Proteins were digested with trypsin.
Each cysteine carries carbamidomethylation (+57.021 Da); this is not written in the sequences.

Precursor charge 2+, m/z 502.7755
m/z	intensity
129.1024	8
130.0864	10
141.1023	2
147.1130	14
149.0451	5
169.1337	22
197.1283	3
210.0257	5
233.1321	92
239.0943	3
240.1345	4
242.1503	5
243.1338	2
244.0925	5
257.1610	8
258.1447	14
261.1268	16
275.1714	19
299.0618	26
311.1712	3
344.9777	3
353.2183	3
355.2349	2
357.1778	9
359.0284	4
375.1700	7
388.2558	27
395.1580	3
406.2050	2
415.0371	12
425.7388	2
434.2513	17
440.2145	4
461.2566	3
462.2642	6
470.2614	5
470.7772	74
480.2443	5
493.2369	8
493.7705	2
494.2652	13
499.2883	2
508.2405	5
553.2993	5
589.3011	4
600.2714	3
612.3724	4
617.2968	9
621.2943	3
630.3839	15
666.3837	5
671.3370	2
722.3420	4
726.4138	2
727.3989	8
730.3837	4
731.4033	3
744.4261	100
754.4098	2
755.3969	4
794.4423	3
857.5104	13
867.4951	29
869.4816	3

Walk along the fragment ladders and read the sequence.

The precursor has m/z 502.7755 and charge 2+, which gives a neutral mass of 1003.536 Da.

y fragments, read from the C-terminus, starting with one water and one proton (19.018):
y1 147.1130: +128.0952 = K
y2 275.1714: +128.0584 = Q
y3 388.2558: +113.0844 = L/I
y5 630.3839: +242.1281 = maybe E + L/I, or K + N; order not shown
y6 744.4261: +114.0422 = N
y7 857.5104: +113.0843 = L/I
The gap from the last y ion to the whole peptide (MH+) is 147.03, which corresponds to M(+15.99)

The b series is read from the N-terminus and starts from a proton (1.007):
b2 261.1268: +260.1195 = maybe L/I + M(+15.99), or P + Y; order not shown
b3 375.1700: +114.0432 = N
b5 617.2968: +242.1268 = maybe E + L/I, or K + N; order not shown
b6 730.3837: +113.0869 = L/I
MH+ minus water minus the last b ion: 256.15 = maybe K + Q; order not shown

The steps fix M[+15.9949]LN[gap 242.1268]LQK, where a mass stands for residues that they leave open. Each L may be isoleucine.

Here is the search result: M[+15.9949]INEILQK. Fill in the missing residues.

EI accounts for the 242.1268 gap (calc. 242.127).
Its calculated mass is 1003.537 Da, and the precursor gives 1003.536.

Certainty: secure
Assigned peaks: {"y1": 147.11, "y2": 275.17, "y3": 388.26, "y5": 630.38, "y6": 744.43, "y7": 857.51, "b2": 261.13, "b3": 375.17, "b5": 617.30, "b6": 730.38, "y1-H2O": 129.10, "y1-NH3": 130.09, "y2-H2O": 257.16, "y2-NH3": 258.14, "y5-H2O": 612.37, "y6-H2O": 726.41, "y6-NH3": 727.40, "b2-CH4SO": 197.13, "b3-CH4SO": 311.17, "b4-CH4SO": 440.21, "b5-CH4SO": 553.30, "b5-NH3": 600.27, "b6-CH4SO": 666.38, "b7-CH4SO": 794.44, "a2": 233.13, "a5": 589.30, "p-CH4SO^2+": 470.78, "p-H2O^2+": 493.77, "p-NH3^2+": 494.27, "LQ internal": 242.15, "EI internal": 243.13, "NE internal": 244.09, "ILQ internal": 355.23, "INE internal": 357.18, "INEI internal": 470.26}